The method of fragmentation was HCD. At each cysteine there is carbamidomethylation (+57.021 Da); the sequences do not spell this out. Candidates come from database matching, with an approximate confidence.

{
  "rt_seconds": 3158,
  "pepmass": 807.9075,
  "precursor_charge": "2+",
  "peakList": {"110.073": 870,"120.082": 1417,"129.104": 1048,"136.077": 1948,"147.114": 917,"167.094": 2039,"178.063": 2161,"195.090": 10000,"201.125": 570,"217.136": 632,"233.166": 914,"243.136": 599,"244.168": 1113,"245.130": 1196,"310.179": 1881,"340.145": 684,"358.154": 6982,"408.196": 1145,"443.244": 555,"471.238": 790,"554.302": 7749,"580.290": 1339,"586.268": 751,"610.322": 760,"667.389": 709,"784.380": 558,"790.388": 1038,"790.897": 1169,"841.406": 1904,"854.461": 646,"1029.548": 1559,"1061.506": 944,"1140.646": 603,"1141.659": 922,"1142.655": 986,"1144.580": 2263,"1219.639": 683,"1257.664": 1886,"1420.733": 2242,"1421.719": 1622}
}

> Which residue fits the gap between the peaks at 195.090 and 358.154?
The spacing comes out at 163.064. That corresponds to tyrosine (Y), residue mass 163.063.

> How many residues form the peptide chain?
Its length is 14 residues.

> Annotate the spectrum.
147.114 → y_1 +K
310.179 → y_2 +Y
554.302 → y_4 +PF
667.389 → y_5 +L
1029.548 → y_9
1144.580 → y_10 +D
1257.664 → y_11 +I
1420.733 → y_12 +Y
195.090 → b_2 +GH
358.154 → b_3 +Y
471.238 → b_4 +I
586.268 → b_5 +D
1061.506 → b_10
129.104 → y_1-18
340.145 → b_3-18
167.094 → a_2
443.244 → a_4
217.136 → int. PF-28
245.130 → int. PF
408.196 → int. PFY
110.073 → H immonium
120.082 → F immonium
136.077 → Y immonium

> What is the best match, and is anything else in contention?
GHYIDGGFTLPFYK, probability 0.99